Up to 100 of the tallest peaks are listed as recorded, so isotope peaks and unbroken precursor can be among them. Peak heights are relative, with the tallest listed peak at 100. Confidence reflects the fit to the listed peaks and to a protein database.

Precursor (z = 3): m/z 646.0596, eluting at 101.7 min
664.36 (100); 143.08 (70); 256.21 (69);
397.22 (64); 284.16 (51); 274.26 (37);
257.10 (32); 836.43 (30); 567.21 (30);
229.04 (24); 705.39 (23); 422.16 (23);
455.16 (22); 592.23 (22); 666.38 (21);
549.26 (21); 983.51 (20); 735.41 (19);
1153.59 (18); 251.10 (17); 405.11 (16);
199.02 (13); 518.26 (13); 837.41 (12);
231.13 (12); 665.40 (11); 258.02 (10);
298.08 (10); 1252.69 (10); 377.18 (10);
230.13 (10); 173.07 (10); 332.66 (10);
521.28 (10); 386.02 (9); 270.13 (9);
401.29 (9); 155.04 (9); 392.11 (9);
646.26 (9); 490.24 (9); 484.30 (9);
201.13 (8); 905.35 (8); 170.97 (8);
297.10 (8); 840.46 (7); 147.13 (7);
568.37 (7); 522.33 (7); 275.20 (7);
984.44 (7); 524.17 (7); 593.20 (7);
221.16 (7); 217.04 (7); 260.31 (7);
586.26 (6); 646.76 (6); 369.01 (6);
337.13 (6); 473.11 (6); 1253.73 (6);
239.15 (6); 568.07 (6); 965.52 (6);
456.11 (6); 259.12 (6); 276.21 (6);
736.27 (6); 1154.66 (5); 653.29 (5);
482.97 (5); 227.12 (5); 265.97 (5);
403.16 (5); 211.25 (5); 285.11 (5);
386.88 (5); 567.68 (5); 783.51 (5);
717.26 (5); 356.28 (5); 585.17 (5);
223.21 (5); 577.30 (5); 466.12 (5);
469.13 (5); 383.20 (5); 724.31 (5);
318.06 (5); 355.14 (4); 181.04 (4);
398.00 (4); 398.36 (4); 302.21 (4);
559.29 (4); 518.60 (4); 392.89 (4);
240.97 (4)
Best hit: [+57.0215]-LLLSTVVGLFTAPGLHLK [medium]
Precursor neutral mass: 1935.157 Da
Interpreted peaks:
y1	147.13
y5	567.21
y6	664.36
y6++	332.66
y7	735.41
y8	836.43
y9	983.51
y11	1153.59
y11++	577.30
y12	1252.69
b1	170.97
b2	284.16
b4	484.30
b7	783.51
b8	840.46
y9-H2O	965.52
b6-H2O	666.38
b11-H2O++	592.23
a1	143.08
a2	256.21
y3++ or b3++	199.02
y3 or b3	397.22
y5-H2O or y10++	549.26
y6 isotope	665.40
y7 isotope	736.27
y8 isotope	837.41
y9 isotope	984.44
y11 isotope	1154.66
y12 isotope	1253.73

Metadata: Digestion was done with trypsin. The data were collected using HCD fragmentation. Fragments were measured at unit resolution, so match them within 0.5 m/z.